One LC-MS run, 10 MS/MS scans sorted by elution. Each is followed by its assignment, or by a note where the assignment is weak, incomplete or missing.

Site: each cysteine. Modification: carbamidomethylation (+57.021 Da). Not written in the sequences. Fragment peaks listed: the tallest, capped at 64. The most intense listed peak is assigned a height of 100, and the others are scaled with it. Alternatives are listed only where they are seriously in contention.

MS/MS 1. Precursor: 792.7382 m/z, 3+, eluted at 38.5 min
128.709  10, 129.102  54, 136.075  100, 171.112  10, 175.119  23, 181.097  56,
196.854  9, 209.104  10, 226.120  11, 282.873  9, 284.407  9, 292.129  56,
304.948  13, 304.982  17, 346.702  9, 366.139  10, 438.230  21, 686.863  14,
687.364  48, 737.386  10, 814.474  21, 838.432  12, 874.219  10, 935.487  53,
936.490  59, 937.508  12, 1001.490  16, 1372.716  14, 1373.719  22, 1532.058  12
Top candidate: YQMVVHKDPPDKPTVSQFTR picked at isotope +3, highly likely, 90%
Modifications: none
Protein: Arginyl-tRNA--protein transferase 1 (Ate1, Q9Z2A5)
Position in protein: 296-315
Measured neutral mass: 2375.193 Da (M+3 peak)
Peak identities: y1 +R at 175.119, y6 at 737.386, y7 +T at 838.432, y8 +P at 935.487, y12 at 1372.716, y12^2+ at 686.863, b2 +YQ at 292.129, b8 at 1001.490, int(KDPP) at 438.230, Imm-Y at 136.075, y12^2+ iso1 at 687.364, y8 iso1 at 936.490, y12 iso1 at 1373.719

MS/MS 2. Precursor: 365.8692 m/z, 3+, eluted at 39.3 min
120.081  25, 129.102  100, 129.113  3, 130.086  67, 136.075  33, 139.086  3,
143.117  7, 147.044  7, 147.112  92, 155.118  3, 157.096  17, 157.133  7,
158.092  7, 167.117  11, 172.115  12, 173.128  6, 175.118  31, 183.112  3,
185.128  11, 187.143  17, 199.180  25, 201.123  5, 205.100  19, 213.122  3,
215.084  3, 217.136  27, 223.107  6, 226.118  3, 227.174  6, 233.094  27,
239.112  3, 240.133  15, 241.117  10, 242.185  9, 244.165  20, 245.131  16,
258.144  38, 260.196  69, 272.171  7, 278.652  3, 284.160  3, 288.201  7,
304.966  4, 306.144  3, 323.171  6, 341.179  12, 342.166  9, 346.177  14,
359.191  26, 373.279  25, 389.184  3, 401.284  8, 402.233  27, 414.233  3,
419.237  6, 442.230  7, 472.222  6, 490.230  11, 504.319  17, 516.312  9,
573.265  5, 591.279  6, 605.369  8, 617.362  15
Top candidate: KETMTMILK picked at isotope +1, almost certain, 99%
Modifications: none
Protein: Ribosomal protein S6 kinase alpha-3 (Rps6ka3, P18654)
Position in protein: 274-282
Measured neutral mass: 1094.586 Da (M+1 peak)
Peak identities: y1 +K at 147.112, y2 +L at 260.196, y3 +I at 373.279, y3^2+ at 187.143, y4 +M at 504.319, y5 +T at 605.369, b2 +KE at 258.144, b3 +T at 359.191, b4 +M at 490.230, b5 +T at 591.279, y1-H2O at 129.102, y1-NH3 at 130.086, y2-H2O at 242.185, b2-H2O at 240.133, b2-NH3 at 241.117, b3-H2O at 341.179, b3-NH3 at 342.166, b4-H2O at 472.222, b5-H2O at 573.265, int(IL-CO) at 199.180, int(TM-CO) at 205.100, int(TM-H2O) at 215.084, int(MI-CO) at 217.136, int(IL) at 227.174, int(TM) at 233.094, int(MI) at 245.131, int(TMI) at 346.177

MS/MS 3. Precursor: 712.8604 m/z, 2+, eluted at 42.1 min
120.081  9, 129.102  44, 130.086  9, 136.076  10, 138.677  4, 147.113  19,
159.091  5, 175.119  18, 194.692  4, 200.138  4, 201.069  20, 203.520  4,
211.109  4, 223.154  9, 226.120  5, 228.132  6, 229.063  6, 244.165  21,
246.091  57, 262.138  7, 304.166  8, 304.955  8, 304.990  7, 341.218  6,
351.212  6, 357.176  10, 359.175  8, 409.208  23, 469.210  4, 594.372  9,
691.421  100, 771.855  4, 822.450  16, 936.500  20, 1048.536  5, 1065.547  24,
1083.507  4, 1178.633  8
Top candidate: MNLENMPPRPPK picked at isotope +1, almost certain, 99%
Modifications: none
Protein: OTU domain-containing protein 6A (Otud6a, Q6IE21)
Position in protein: 84-95
Measured neutral mass: 1423.706 Da (M+1 peak)
Peak identities: y1 +K at 147.113, y2 +P at 244.165, y3 +P at 341.218, y5 +PR at 594.372, y6 +P at 691.421, y8 +NM at 936.500, y9 +E at 1065.547, y10 +L at 1178.633, b2 +MN at 246.091, b3 +L at 359.175, b9 at 1083.507, y1-H2O at 129.102, y1-NH3 at 130.086, b2-NH3 at 229.063, int(NL-CO) at 200.138, int(NL) at 228.132, int(PPR) at 351.212, int(NLE) at 357.176

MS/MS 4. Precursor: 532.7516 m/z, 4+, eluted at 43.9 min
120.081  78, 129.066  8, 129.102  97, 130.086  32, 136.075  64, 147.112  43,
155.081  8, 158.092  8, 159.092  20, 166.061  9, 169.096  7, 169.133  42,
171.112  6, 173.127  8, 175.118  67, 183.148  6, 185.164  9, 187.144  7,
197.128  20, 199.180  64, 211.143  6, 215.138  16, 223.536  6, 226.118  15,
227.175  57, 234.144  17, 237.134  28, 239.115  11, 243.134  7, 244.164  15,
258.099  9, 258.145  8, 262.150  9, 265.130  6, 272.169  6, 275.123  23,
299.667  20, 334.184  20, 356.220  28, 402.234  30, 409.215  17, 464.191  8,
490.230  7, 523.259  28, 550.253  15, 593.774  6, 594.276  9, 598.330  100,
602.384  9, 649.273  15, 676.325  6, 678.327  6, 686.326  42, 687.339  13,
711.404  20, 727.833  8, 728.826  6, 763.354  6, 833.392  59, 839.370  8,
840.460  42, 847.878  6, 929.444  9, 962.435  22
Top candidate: VPVHHTWGNHEFYNFSR picked at isotope +1, almost certain, 99%
Modifications: none
Protein: Manganese-dependent ADP-ribose/CDP-alcohol diphosphatase (Adprm, Q99KS6)
Position in protein: 102-118
Measured neutral mass: 2126.977 Da (M+1 peak)
Peak identities: y1 +R at 175.118, y2 +S at 262.150, y3 +F at 409.215, y4 +N at 523.259, y5 +Y at 686.326, y6 +F at 833.392, y7 +E at 962.435, y8^2+ +H at 550.253, y11^2+ +WGN at 728.826, y13^2+ +HT at 847.878, b2 +VP at 197.128, y1-NH3 at 158.092, y13-NH3^2+ at 839.370, a2 at 169.133, int(PVH) at 334.184, Imm-F at 120.081, Imm-Y at 136.075, Imm-W at 159.092

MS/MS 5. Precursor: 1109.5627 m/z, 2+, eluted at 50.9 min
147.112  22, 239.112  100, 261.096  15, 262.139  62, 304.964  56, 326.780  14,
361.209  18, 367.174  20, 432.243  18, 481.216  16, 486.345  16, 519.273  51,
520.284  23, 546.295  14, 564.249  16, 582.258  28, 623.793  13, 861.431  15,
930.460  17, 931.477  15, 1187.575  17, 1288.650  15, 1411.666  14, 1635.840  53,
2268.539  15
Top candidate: THQNTPLHWAVAAGN(deam)VSAVDK picked at isotope +1, about even, 50% or THQNTPLHWAVAAGNVSAVDK picked at isotope +2, less likely, 35%
Protein: Palmitoyltransferase ZDHHC13 (Zdhhc13, Q9CWU2)
Position in protein: 215-235
Measured neutral mass: 2217.111 Da (M+1 peak)
Peak identities (first sequence): y1 +K at 147.112, y2 +D at 262.139, y3 +V at 361.209, y4 +A at 432.243, y5 +S at 519.273, y9 at 861.431, y13 at 1288.650, y16 +PLH at 1635.840, b2 +TH at 239.112, b3 +Q at 367.174, b4 +N at 481.216, b5 +T at 582.258, b5-H2O at 564.249

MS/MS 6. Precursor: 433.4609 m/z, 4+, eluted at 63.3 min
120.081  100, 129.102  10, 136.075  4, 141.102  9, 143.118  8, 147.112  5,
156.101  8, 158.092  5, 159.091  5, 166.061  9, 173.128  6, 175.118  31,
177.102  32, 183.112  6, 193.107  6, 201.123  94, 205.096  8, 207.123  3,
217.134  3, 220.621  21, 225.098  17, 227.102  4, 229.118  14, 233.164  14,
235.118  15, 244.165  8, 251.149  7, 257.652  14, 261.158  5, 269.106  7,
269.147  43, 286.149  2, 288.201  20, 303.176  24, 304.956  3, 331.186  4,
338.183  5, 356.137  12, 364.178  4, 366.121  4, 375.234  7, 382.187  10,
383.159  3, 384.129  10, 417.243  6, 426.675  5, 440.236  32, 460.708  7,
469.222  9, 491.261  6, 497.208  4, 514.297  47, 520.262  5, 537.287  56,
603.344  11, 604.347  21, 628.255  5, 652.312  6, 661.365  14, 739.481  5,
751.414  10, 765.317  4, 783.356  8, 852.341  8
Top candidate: DLLSHMLHMDPHQR picked at isotope +1, almost certain, 99%
Modifications: none
Protein: Ribosomal protein S6 kinase alpha-6 (Rps6ka6, Q7TPS0)
Position in protein: 678-691
Measured neutral mass: 1729.814 Da (M+1 peak)
Peak identities: y1 +R at 175.118, y2 +Q at 303.176, y3 +H at 440.236, y3^2+ at 220.621, y4 +P at 537.287, y4^2+ at 269.147, y5 +D at 652.312, y6 +M at 783.356, y7^2+ +H at 460.708, b2 +DL at 229.118, y1-NH3 at 158.092, y2-NH3 at 286.149, y4-NH3 at 520.262, a2 at 201.123, int(LSH) at 338.183, int(SHM) at 356.137, int(HML) at 382.187, int(LSHM) at 469.222

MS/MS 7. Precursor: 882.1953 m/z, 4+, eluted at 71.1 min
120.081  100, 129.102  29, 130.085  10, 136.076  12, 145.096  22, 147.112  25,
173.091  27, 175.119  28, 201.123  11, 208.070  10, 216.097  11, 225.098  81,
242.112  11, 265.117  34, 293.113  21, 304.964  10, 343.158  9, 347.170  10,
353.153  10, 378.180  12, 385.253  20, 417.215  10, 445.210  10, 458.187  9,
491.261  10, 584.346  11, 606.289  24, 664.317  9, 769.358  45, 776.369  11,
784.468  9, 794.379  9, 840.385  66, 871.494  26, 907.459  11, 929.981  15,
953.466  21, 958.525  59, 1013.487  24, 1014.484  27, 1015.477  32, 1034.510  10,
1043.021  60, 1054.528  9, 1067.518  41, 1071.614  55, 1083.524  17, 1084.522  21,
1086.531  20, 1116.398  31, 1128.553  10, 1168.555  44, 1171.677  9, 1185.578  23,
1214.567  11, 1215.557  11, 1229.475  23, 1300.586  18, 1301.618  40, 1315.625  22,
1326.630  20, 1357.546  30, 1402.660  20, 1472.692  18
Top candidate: SHQGPSLSLFSQGIPEHQDGHNVLSSSLQAPLR picked at isotope +2, highly likely, 90%
Modifications: none
Protein: Phosphatidylinositol-3,5-bisphosphate 3-phosphatase MTMR3 (Mtmr3, Q8K296)
Position in protein: 750-782
Measured neutral mass: 3524.752 Da (M+2 peak)
Peak identities: y1 +R at 175.119, y3 +PL at 385.253, y5 +QA at 584.346, y7 +SL at 784.468, y8 +S at 871.494, y9 +S at 958.525, y10 +L at 1071.614, y17^2+ at 929.981, y19^2+ +PE at 1043.021, b2 +SH at 225.098, b3 +Q at 353.153, b8 at 794.379, b9 +L at 907.459, b10 +F at 1054.528, b13 +SQG at 1326.630, y19-NH3^2+ at 1034.510, b8-H2O at 776.369, b19-H2O^2+ at 1014.484, b22-H2O^2+ at 1168.555, int(SL) at 201.123, int(SQ) at 216.097, int(GPS) at 242.112, Imm-F at 120.081

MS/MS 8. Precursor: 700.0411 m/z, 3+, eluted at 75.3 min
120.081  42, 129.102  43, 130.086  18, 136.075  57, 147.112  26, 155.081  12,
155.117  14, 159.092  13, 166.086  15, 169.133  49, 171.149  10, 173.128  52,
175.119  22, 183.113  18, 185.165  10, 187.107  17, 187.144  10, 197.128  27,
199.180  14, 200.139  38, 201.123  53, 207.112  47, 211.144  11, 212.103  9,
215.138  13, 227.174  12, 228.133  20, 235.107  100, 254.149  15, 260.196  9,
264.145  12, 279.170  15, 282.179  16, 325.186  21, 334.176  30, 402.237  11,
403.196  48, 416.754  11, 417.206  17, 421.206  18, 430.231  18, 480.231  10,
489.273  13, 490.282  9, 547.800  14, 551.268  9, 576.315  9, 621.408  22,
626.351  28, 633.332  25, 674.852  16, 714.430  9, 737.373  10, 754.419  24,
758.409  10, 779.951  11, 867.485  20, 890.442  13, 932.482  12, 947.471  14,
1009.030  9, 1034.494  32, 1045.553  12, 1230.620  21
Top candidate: KETAPVQLPVSGPELAAMMK picked at isotope +1, almost certain, 99%
Modifications: none
Measured neutral mass: 2097.101 Da (M+1 peak)
Peak identities: y1 +K at 147.112, y4 +AMM at 480.231, y5 +A at 551.268, y8 +PEL at 890.442, y9 +G at 947.471, y10 +S at 1034.494, y12 +PV at 1230.620, b4 at 430.231, b5^2+ +P at 264.145, b6 +V at 626.351, b7 +Q at 754.419, b8 +L at 867.485, y1-H2O at 129.102, y1-NH3 at 130.086, b7-NH3 at 737.373, a4 at 402.237

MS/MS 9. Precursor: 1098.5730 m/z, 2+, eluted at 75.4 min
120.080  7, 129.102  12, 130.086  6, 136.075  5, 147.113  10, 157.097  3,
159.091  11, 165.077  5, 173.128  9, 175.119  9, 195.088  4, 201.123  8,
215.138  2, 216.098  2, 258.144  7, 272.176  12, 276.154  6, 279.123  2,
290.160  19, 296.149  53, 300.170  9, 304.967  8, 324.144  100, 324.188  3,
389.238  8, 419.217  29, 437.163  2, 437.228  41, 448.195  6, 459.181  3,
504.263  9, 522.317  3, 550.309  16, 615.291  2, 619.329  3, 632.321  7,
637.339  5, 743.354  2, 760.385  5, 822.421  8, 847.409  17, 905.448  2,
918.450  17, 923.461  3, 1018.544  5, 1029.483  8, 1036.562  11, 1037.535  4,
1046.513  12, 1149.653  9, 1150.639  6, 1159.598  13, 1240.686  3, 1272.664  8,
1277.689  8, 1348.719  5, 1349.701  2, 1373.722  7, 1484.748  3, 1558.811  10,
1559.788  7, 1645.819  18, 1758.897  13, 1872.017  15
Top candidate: HWIISGQTLLQASQQDLEK picked at isotope +1, almost certain, 99%
Modifications: none
Protein: Liprin-beta-1 (Ppfibp1, Q8C8U0)
Position in protein: 629-647
Measured neutral mass: 2195.131 Da (M+1 peak)
Peak identities: y1 +K at 147.113, y2 +E at 276.154, y3 +L at 389.238, y4 +D at 504.263, y5 +Q at 632.321, y6 +Q at 760.385, y7 +S at 847.409, y8 +A at 918.450, y9 +Q at 1046.513, y10 +L at 1159.598, y11 +L at 1272.664, y12 +T at 1373.722, y14 +GQ at 1558.811, y15 +S at 1645.819, y16 +I at 1758.897, y17 +I at 1872.017, b2 +HW at 324.144, b3 +I at 437.228, b4 +I at 550.309, b5 +S at 637.339, b7 +GQ at 822.421, b8 +T at 923.461, b9 +L at 1036.562, b10 +L at 1149.653, b11 +Q at 1277.689, b12 +A at 1348.719, y1-H2O at 129.102, y1-NH3 at 130.086, y2-H2O at 258.144, y5-NH3 at 615.291, y6-NH3 at 743.354, y9-NH3 at 1029.483, y13-NH3 at 1484.748, b3-H2O at 419.217, b5-H2O at 619.329, b8-H2O at 905.448, b9-H2O at 1018.544, a2 at 296.149, a4 at 522.317, int(IS-CO) at 173.128, int(IS) at 201.123, int(TL) at 215.138, int(SQ) at 216.098, int(WI-CO) at 272.176, int(WI) at 300.170, int(SQQD) at 459.181, Imm-W at 159.091

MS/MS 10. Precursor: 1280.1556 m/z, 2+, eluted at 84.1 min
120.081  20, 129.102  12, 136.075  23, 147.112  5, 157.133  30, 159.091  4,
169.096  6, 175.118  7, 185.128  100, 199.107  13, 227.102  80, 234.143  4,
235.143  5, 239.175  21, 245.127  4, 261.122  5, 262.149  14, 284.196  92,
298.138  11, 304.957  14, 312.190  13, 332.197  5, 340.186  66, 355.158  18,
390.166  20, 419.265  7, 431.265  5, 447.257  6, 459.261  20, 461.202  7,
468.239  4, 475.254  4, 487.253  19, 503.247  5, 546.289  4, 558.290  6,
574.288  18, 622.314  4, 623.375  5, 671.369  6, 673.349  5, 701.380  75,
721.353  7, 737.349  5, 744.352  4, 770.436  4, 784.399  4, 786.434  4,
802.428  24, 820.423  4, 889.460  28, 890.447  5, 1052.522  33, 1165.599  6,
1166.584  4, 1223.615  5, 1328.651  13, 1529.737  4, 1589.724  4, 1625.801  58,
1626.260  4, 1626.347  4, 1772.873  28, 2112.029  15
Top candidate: ALVYPEIFPAEYLYSTPEQLSK picked at isotope +1, almost certain, 99%
Modifications: none
Protein: tRNA-queuosine alpha-mannosyltransferase (Gtdc1, Q8BW56)
Position in protein: 379-400
Measured neutral mass: 2558.297 Da (M+1 peak)
Peak identities: y1 +K at 147.112, y2 +S at 234.143, y6 at 701.380, y7 +T at 802.428, y8 +S at 889.460, y9 +Y at 1052.522, y10 +L at 1165.599, y11 +Y at 1328.651, y14 +PAE at 1625.801, y15 +F at 1772.873, y18 +PEI at 2112.029, b2 +AL at 185.128, b3 +V at 284.196, b4 +Y at 447.257, b6 +PE at 673.349, b7 +I at 786.434, y1-H2O at 129.102, a2 at 157.133, a4 at 419.265, int(PA) at 169.096, int(TP) at 199.107, int(PE) at 227.102, int(FP) at 245.127, int(YP) at 261.122, int(PAE) at 298.138, int(PEI) at 340.186, int(PEQ) at 355.158, int(YPE) at 390.166, int(PAEY) at 461.202, int(PEQL) at 468.239, int(PEIF) at 487.253, int(YPEI) at 503.247, int(PAEYL) at 574.288, int(PAEYLY) at 737.349, Imm-F at 120.081, Imm-Y at 136.075

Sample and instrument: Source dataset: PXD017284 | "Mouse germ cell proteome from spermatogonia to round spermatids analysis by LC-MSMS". The specimen is from Mus musculus. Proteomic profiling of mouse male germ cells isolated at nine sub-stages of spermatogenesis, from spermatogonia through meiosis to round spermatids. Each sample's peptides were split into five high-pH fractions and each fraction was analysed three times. Sample details: material: male germ cells; fraction: fraction 4. Digestion of the proteins employed trypsin. These are HCD spectra acquired on Q Exactive HF.